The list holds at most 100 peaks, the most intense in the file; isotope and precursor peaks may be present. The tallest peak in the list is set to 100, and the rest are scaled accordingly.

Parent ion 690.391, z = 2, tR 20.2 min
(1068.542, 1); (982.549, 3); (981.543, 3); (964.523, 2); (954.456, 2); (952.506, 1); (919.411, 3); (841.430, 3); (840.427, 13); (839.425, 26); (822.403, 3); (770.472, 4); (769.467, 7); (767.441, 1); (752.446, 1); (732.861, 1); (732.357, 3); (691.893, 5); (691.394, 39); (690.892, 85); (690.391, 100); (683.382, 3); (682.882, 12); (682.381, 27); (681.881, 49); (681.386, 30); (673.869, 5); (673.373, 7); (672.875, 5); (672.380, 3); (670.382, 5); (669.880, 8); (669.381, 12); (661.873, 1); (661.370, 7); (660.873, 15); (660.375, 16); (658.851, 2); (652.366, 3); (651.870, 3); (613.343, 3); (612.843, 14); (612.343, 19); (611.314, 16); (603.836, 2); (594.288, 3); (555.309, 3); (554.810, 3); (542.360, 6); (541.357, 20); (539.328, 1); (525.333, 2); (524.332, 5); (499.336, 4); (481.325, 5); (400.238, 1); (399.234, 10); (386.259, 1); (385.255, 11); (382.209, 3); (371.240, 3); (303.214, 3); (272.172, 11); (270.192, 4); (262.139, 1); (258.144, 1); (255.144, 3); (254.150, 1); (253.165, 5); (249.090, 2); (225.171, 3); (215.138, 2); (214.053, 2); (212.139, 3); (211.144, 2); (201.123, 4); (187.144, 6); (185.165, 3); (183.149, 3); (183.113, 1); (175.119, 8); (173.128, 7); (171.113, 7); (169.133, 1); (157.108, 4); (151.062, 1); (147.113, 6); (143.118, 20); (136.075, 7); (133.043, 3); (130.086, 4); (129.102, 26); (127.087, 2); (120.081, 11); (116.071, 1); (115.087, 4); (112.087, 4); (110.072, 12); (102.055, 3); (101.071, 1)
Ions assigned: 175.119 [y1 +R]; 272.172 [y2 +P]; 541.357 [y4 +LR]; 769.467 [y6 +LD]; 981.543 [y8 +PD]; 612.343 [y10++ +LE]; 270.192 [b2 +RL]; 399.234 [b3 +E]; 611.314 [b5 +PD]; 839.425 [b7 +LD]; 952.506 [b8 +L]; 554.810 [b9++ +R]; 157.108 [y1-H2O]; 255.144 [y2-NH3]; 524.332 [y4-NH3]; 752.446 [y6-NH3]; 964.523 [y8-NH3]; 253.165 [b2-NH3]; 382.209 [b3-NH3]; 594.288 [b5-NH3]; 822.403 [b7-NH3]; 371.240 [a3]; 681.386 [precursor-H2O++]; 681.881 [precursor-NH3++]; 690.391 [precursor++]; 102.055 [immonium E]; 112.087 [immonium R-NH3]; 400.238 [b3 M+1]; 525.333 [y4-NH3 M+1]; 542.360 [y4 M+1]; 555.309 [b9++ M+1]; 612.843 [y10++ M+1]; 613.343 [y10++ M+2]; 682.381 [precursor-NH3++ M+1]; 682.882 [precursor-NH3++ M+2]; 683.382 [precursor-NH3++ M+3]; 690.892 [precursor++ M+1]; 691.394 [precursor++ M+2]; 691.893 [precursor++ M+3]; 770.472 [y6 M+1]; 840.427 [b7 M+1]; 841.430 [b7 M+2]; 982.549 [y8 M+1]
Call: RLEPDLDLRPR
Match confidence: 0.99
Other candidates: none
Modified residues: none | Chemical formula: C59H102N20O18 | Calculated monoisotopic mass: 1378.7681 Da | Matched intensity: 67% | Backbone bonds with an ion: 8 of 10 | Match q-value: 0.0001 | Order taken from the database: P4-D5, L6-D7

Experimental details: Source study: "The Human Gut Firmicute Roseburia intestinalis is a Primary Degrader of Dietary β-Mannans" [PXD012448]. Source species: Roseburia intestinalis L1-82. Conditions of this sample: strain: L1-82; genome: PRJNA30005; medium: YCFA with 0.5% glucose; time: mid-exponential phase. Protease used: trypsin. Peptides were fragmented with HCD and the spectra were recorded on Q Exactive.